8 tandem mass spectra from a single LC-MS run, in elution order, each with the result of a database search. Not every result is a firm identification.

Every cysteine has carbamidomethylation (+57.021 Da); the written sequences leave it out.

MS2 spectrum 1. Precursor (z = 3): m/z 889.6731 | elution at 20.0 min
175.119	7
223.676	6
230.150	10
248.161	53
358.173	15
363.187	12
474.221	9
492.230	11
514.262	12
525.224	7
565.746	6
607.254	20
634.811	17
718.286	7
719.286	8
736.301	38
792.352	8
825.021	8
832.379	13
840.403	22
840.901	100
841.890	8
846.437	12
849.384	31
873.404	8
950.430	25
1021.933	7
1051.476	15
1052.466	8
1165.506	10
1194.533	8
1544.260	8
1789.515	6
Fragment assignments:
230.150  y2-18
248.161  y2
358.173  b3
363.187  y3
474.221  y4-18
492.230  y4
514.262  b5
607.254  y5
718.286  y6-18
736.301  y6
849.384  y7
950.430  y8
1051.476  y9
Proposed peptide: KNDGVKES(ph)S(ph)ES(ph)TNTTIEDEDTK (prob. 45%); alternatively KNDGVKESS(ph)ES(ph)T(ph)NTTIEDEDTK (prob. 15%); alternatively KNDGVKES(ph)S(ph)EST(ph)NTTIEDEDTK (prob. 15%); alternatively KNDGVKES(ph)SES(ph)T(ph)NTTIEDEDTK (prob. 10%)
Neutral mass: 2665.997 Da

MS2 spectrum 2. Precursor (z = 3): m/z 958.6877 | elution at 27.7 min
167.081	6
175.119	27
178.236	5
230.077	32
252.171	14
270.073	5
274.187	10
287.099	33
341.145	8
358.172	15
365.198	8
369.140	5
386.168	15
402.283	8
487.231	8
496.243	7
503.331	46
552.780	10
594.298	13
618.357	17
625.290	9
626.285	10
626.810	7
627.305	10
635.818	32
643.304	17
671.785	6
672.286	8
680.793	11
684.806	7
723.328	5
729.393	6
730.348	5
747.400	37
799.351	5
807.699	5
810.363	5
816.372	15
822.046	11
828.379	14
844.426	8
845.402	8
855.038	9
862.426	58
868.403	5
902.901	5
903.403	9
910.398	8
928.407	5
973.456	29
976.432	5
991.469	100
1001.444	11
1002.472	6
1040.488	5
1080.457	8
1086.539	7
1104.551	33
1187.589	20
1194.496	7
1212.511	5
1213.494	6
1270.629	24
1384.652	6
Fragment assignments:
175.119  y1
230.077  b2
252.171  y4(2+)
270.073  b3-17
274.187  y2
287.099  b3
358.172  a4
365.198  y6-18(2+)
369.140  b4-17
386.168  b4
402.283  y3
487.231  y8-18(2+)
496.243  y8(2+)
503.331  y4
552.780  y9(2+)
594.298  y10-98(2+)
618.357  y5
625.290  b6-18
643.304  b6
684.806  y11-98(2+)
729.393  y6-18
747.400  y6
799.351  b8-98
845.402  y7-17
862.426  y7
928.407  b9-98
973.456  y8-18
991.469  y8
1086.539  y9-18
1104.551  y9
1187.589  y10-98
Proposed peptide: NDGVKESS(ph)ES(ph)TNT(ph)T(ph)IEDEDTKVR (prob. 40%); alternatively NDGVKESS(ph)EST(ph)NT(ph)T(ph)IEDEDTKVR (prob. 20%); alternatively NDGVKESS(ph)ES(ph)T(ph)NTT(ph)IEDEDTKVR (prob. 10%); alternatively NDGVKESSES(ph)T(ph)NT(ph)T(ph)IEDEDTKVR (prob. 10%)
Neutral mass: 2873.041 Da

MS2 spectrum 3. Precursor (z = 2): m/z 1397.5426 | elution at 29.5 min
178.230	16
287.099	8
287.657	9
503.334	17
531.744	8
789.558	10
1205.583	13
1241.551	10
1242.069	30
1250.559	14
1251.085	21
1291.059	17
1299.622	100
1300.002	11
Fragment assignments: none made
Proposed peptide: unidentified
Neutral mass: 2793.071 Da

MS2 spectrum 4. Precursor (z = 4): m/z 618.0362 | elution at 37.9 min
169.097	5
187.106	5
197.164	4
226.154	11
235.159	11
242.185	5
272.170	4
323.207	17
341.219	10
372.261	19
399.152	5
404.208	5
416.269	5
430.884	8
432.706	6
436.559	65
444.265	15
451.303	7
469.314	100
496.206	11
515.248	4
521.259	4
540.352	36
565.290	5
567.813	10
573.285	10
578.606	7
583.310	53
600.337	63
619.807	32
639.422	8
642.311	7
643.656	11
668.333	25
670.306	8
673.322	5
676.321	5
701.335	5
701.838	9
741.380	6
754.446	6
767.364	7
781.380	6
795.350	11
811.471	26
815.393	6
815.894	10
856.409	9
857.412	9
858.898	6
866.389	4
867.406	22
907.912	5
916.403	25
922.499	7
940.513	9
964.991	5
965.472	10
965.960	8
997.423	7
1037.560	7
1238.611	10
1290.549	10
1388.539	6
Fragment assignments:
515.248  b10(2+)
573.285  y5
642.311  y6-18
741.380  y7-18
856.409  y8-18
857.412  y8-18 M+1
Proposed peptide: GSGREEEKGVVT(ph)N(deam)GLDVSPAEEK via the M+1 peak (prob. 25%); alternatively GSGREEEKGVVTNGLDVS(ph)PAEEK via the M+2 peak (prob. 15%)
Neutral mass: 2468.116 Da (M+1 peak)

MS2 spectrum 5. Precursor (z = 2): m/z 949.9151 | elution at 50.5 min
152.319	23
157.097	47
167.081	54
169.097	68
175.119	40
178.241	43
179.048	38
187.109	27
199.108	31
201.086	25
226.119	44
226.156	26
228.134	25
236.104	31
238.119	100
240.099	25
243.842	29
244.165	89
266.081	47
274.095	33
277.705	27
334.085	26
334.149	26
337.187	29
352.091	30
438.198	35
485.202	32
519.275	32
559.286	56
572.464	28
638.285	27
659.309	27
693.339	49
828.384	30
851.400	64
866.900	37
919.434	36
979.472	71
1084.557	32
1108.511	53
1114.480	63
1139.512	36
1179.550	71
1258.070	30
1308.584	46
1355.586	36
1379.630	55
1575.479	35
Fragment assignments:
157.097  a2
167.081  b2-18
226.156  y2-18
244.165  y2
334.085  b3-18
352.091  b3
519.275  y5
693.339  y7
851.400  y9
979.472  y11
1108.511  y12
1179.550  y13
1308.584  y14
1379.630  y15
Proposed peptide: PSS(ph)PAAEAEGASASSTSSPK (prob. 50%); alternatively PS(ph)SPAAEAEGASASSTSSPK (prob. 40%)
Neutral mass: 1897.816 Da

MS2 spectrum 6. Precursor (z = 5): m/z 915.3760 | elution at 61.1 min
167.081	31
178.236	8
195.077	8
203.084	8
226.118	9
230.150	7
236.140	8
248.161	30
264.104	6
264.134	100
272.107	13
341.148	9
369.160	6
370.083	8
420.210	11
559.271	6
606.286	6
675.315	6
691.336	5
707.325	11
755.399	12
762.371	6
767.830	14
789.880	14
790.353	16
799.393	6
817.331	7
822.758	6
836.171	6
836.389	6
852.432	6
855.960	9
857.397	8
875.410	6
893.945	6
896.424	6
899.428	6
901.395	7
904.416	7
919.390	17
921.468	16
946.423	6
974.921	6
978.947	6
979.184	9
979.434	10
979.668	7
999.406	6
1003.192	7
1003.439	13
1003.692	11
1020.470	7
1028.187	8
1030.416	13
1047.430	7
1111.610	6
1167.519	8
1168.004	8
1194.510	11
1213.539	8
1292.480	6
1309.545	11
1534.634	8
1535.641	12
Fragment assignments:
203.084  b2
230.150  y2-18
248.161  y2
272.107  b3-98
341.148  internal PQD
369.160  b4-98
370.083  b3
420.210  y4
606.286  y5
675.315  y6-98
767.830  y13-98(2+)
875.410  b18-98(2+)
999.406  b10
1047.430  y9-98
1194.510  y10-98
1292.480  y10
1534.634  y13-98
1535.641  y13-98 M+1
Proposed peptide: MAS(ph)PPPSGPPSAAHTPFHQS(ph)PVEEKSEPQDFQEDS(ph)WGDTK (prob. 65%); alternatively MAS(ph)PPPSGPPSAAHT(ph)PFHQSPVEEKSEPQDFQEDS(ph)WGDTK (prob. 10%)
Neutral mass: 4571.844 Da

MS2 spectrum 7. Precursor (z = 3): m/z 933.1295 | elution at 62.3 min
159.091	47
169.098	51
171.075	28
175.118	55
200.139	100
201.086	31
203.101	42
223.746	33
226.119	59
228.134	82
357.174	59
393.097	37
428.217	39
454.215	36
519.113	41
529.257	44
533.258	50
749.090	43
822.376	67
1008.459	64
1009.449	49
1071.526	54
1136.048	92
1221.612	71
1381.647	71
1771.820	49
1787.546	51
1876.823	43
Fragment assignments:
175.118  y1
200.139  a2
201.086  internal EA
228.134  b2
357.174  b3
428.217  b4
1071.526  y20(2+)
1136.048  y21(2+)
1221.612  y11
1381.647  y12
Proposed peptide: NLEAVETLGSTSTICSDKTGTLTQN(deam)R (prob. 85%); alternatively NLEAVETLGSTSTICSDKTGTLTQ(deam)NR (prob. 5%)
Chemical formula: C113H193N33O47S
Precursor error: +7.8 ppm
Backbone bonds with an ion: 8 of 25
Neutral mass: 2796.367 Da
Order taken from the database: N1-L2, T7-I14, S16-N25

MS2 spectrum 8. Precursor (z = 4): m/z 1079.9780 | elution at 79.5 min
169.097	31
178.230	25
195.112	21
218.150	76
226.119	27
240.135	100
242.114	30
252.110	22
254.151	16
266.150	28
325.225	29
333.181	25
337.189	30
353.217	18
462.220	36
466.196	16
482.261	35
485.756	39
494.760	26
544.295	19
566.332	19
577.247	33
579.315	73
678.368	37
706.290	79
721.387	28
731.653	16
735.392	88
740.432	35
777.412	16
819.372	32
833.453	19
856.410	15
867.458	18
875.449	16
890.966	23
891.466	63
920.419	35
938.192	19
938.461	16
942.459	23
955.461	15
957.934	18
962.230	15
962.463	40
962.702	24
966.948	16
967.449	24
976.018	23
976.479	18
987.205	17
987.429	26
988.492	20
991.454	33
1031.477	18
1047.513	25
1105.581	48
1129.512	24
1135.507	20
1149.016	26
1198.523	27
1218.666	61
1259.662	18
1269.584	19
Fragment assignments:
218.150  y2
240.135  b3-98
266.150  internal PPA
333.181  y3
337.189  b4-98
353.217  internal PAAL
462.220  y4
482.261  internal PAALE
577.247  y5
579.315  internal PPAALE
706.290  y6
819.372  y7
920.419  y8
1135.507  y10
Proposed peptide: GS(ph)LPPAALEPQTTVIHNPVDGIKES(ph)S(ph)DSTNTTIEDEDAK (prob. 10%); alternatively GS(ph)LPPAALEPQTTVIHNPVDGIKES(ph)SDS(ph)TNTTIEDEDAK (prob. 5%); alternatively GS(ph)LPPAALEPQTTVIHNPVDGIKESS(ph)DS(ph)TNTTIEDEDAK (prob. 5%); alternatively GS(ph)LPPAALEPQTT(ph)VIHNPVDGIKESS(ph)DSTNTTIEDEDAK (prob. 5%)
Neutral mass: 4315.883 Da

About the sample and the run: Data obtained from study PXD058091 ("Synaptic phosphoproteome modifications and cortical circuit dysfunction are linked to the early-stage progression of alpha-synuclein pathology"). The sample originates from Mus musculus. The sample: strain: C57; material: sensorimotor cortex homogenate; treatment: monomeric alpha-synuclein (control); time: 3 months post-injection; extract: phosphopeptide enrichment (PolyMAC). Enzyme: trypsin. Spectra from Orbitrap Fusion Lumos, fragmentation method HCD.